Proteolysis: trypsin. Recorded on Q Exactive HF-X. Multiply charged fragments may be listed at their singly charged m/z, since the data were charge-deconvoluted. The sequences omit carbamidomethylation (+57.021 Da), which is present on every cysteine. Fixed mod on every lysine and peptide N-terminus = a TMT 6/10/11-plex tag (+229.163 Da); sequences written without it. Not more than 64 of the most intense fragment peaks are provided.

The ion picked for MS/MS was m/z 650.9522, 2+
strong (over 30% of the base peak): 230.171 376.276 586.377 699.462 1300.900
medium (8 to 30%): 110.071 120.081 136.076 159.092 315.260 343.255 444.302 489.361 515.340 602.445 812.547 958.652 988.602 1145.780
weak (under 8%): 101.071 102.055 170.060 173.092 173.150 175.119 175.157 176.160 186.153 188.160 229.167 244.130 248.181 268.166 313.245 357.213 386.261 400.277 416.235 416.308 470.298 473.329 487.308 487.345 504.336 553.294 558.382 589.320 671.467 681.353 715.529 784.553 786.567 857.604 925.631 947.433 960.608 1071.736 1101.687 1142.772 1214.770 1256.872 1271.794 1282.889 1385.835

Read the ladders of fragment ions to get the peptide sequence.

The precursor m/z of 650.9522 at charge 2+ translates to a neutral mass of 1299.890 Da.

Reading from the C-terminal end, the y series starts at water plus a proton (19.018):
y1 376.276: +357.258 = K(+229.16)
y2 489.361: +113.085 = L/I
y3 602.445: +113.084 = L/I
y4 715.529: +113.084 = L/I
y5 786.567: +71.038 = A
y6 857.604: +71.037 = A
y7 958.652: +101.048 = T
Mass difference, last y ion to MH+: 342.25 = L/I with the terminal +229.16

Reading from the N-terminal end, the b series starts at a proton (1.007):
b1 343.255: +342.248 = L/I with the terminal +229.16
b2 444.302: +101.047 = T
b3 515.340: +71.038 = A
b4 586.377: +71.037 = A
b5 699.462: +113.085 = L/I
b6 812.547: +113.085 = L/I
b7 925.631: +113.084 = L/I
Last b ion to whole peptide (MH+, less water): 357.26 = K(+229.16)

The match is LTAALILK (calculated mass 1299.890 Da). The masses do not tell L from I, so that choice is not read from the ladders.

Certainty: high
Peaks accounted for: 173.092 int(TA), 230.171 whole tag, 244.130 int(TAA), 315.260 a1, 343.255 b1, 357.213 int(TAAL), 376.276 y1, 416.308 a2, 444.302 b2, 487.345 a3, 489.361 y2, 515.340 b3, 558.382 a4, 586.377 b4, 602.445 y3, 671.467 a5, 699.462 b5, 715.529 y4, 784.553 a6, 786.567 y5, 812.547 b6, 857.604 y6, 925.631 b7, 958.652 y7, 1300.900 precursor